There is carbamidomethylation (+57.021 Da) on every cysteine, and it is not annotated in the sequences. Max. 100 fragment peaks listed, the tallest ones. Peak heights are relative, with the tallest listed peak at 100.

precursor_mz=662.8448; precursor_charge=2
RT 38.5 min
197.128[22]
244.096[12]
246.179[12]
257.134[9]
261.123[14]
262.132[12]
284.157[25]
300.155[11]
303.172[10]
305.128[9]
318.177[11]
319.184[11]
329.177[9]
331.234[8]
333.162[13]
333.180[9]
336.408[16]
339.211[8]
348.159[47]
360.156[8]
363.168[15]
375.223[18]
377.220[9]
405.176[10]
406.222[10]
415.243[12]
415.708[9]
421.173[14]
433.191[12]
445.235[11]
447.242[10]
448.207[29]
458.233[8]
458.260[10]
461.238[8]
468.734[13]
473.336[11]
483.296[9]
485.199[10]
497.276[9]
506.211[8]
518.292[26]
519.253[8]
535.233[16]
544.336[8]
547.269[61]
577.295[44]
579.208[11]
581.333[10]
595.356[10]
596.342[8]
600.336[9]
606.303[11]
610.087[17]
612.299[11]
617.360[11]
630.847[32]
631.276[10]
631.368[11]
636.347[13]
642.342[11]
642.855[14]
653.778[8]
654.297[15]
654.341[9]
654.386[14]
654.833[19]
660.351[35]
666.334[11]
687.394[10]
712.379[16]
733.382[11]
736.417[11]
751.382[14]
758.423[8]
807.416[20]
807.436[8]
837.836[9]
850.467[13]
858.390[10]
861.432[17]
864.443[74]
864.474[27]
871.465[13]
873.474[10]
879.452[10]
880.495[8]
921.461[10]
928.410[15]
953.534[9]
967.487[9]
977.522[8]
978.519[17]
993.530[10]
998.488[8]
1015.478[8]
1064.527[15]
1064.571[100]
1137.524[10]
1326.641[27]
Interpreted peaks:
b2-CH4SO	197.13
b2	261.12
b3-CH4SO	284.16
int. IGF	318.18
y3	333.18
b3	348.16
int. M(ox)SIG	405.18
y4	448.21
b4	461.24
y5	547.27
y11++	606.30
precursor-CH4SO++	630.85
y6-H2O	642.34
precursor-NH3++	654.34
y6	660.35
y7	807.42
y8	864.44
y9	977.52
y10	1064.57
Ranking:
1) LM(ox)SIGFIVDEGK: very high, 99%
Formula: C59H97N13O19S; Theoretical neutral mass: 1323.6744 Da; Share of listed intensity explained: 35%; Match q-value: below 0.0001; From protein: Iron-sulfur cluster carrier protein (CCNA_02180, A0A0H3CBE0)

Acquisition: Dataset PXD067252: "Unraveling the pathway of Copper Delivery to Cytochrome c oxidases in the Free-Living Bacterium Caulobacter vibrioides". Sample origin: Caulobacter vibrioides NA1000. Sample conditions: strain: NA1000; material: whole cells. Proteolytic enzyme: trypsin. For these measurements the instrument was timsTOF Pro.